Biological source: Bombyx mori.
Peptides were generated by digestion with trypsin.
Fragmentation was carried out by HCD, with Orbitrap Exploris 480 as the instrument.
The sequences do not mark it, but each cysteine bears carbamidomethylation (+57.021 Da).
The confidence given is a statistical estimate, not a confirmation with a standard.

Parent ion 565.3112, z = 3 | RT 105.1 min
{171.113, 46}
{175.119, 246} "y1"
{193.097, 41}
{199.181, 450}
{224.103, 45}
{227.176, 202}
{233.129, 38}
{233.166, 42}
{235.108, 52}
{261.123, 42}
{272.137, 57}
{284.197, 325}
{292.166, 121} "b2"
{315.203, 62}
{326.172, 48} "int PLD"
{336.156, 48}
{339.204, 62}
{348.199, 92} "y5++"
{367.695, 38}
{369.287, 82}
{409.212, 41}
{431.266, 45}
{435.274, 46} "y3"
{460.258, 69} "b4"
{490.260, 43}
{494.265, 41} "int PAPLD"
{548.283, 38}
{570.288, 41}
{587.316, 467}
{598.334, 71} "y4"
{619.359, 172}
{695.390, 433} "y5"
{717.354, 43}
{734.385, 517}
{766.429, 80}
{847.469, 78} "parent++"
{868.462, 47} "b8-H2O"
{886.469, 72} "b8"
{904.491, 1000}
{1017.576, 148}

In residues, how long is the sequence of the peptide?
Its length is 14 residues.

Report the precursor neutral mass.
Applying (m/z − 1.00728) × 3 yields 1692.912 Da.

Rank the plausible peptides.
KYPAPLDTLPYFIR, 90%

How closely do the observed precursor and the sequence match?
theoretical_mz=565.3153; error=-7.2 ppm.

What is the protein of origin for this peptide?
Uncharacterized protein (A0A8R1WJM9), residues 624 to 637.

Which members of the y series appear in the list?
y1, y3, y4 and y5.

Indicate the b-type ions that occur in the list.
b2, b4 and b8.